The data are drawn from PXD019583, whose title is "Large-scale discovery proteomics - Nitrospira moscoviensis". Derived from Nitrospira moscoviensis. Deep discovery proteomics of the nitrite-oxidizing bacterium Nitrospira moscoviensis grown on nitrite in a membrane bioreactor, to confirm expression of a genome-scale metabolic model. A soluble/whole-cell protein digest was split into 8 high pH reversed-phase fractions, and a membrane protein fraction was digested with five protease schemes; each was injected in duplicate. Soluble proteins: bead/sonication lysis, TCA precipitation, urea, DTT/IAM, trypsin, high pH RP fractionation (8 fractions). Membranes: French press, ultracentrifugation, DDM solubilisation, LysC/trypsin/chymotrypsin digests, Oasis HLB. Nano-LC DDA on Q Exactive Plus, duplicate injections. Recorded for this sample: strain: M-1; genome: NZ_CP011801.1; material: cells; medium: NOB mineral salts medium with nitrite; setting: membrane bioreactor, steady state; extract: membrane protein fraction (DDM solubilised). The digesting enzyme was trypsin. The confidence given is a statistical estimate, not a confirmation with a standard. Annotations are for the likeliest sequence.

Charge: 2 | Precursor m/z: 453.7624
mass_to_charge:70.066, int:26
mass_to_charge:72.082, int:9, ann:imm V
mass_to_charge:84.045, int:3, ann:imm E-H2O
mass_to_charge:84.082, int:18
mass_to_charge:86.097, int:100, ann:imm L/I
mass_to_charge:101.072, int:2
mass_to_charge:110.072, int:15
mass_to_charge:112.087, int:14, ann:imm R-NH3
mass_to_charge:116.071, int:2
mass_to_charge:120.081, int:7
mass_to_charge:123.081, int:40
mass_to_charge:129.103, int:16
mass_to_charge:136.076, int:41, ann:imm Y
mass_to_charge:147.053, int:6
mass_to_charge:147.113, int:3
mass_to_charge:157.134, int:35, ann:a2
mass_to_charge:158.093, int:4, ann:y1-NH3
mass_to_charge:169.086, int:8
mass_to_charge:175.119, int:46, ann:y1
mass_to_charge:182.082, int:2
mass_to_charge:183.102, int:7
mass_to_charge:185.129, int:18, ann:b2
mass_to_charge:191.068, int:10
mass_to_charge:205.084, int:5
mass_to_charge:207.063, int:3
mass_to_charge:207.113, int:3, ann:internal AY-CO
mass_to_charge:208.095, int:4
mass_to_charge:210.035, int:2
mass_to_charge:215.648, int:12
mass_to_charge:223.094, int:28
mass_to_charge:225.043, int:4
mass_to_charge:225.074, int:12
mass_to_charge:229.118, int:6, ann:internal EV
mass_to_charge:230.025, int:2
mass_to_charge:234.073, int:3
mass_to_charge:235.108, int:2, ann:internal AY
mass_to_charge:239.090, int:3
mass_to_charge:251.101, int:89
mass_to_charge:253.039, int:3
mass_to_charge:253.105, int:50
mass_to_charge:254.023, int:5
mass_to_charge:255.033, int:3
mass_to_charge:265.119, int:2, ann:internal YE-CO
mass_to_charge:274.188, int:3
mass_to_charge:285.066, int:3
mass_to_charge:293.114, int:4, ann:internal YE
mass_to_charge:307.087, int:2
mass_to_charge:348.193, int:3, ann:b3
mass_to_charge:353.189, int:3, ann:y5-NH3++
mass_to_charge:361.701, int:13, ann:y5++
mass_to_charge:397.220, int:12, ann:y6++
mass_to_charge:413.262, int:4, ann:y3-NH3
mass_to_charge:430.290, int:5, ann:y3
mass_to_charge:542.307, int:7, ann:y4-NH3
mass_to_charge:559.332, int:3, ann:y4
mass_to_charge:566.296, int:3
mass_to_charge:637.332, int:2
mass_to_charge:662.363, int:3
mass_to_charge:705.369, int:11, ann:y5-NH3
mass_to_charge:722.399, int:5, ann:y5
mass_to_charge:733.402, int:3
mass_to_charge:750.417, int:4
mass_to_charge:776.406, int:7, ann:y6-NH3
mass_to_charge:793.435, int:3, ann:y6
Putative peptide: LAYEVRR [almost certain]
Formula: C40H67N13O11
Error: +2.1 ppm
Share of listed intensity explained: 47%
From protein: Small ribosomal subunit protein bS6 (rpsF, A0A0K2G8Z5)